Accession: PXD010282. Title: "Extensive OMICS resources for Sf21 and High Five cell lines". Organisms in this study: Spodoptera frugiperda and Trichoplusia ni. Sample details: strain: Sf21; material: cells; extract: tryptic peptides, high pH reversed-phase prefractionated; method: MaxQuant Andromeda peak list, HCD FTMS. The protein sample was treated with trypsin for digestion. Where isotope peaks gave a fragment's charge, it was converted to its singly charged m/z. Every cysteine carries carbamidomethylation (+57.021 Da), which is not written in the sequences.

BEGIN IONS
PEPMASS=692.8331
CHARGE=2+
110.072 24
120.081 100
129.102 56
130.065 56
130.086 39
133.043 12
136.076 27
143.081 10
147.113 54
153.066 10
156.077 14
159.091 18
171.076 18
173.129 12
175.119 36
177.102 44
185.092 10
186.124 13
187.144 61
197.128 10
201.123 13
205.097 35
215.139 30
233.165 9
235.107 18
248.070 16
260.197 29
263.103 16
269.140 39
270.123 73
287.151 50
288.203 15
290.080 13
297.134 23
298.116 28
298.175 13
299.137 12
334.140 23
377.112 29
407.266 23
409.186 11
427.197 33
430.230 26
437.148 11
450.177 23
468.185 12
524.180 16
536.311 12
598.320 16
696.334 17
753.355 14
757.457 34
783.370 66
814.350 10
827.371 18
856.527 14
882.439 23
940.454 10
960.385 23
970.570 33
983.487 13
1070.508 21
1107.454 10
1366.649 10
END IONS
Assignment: QWSTVSCEFLK
Conf.: secure, 99%
Formula: C62H93N15O19S
Calculated monoisotopic mass: 1383.6493 Da
Precursor mass error: +1.7 ppm
Explained intensity: 41%
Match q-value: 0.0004
Organism: Spodoptera frugiperda
Observed mass: 1383.652 Da
Explained peaks: 120.081 F immonium; 129.102 y1-H2O+; 130.086 y1-NH3+; 133.043 C(cam) immonium; 147.113 y1+; 159.091 W immonium; 260.197 y2+; 287.151 a2+; 297.134 b2-H2O+; 298.116 b2-NH3+; 377.112 internal SCE; 407.266 y3+; 437.148 internal CEF; 524.180 internal SCEF; 536.311 y4+; 696.334 y5+; 783.370 y6+; 882.439 y7+; 960.385 b8-H2O+; 983.487 y8+; 1107.454 b9-H2O+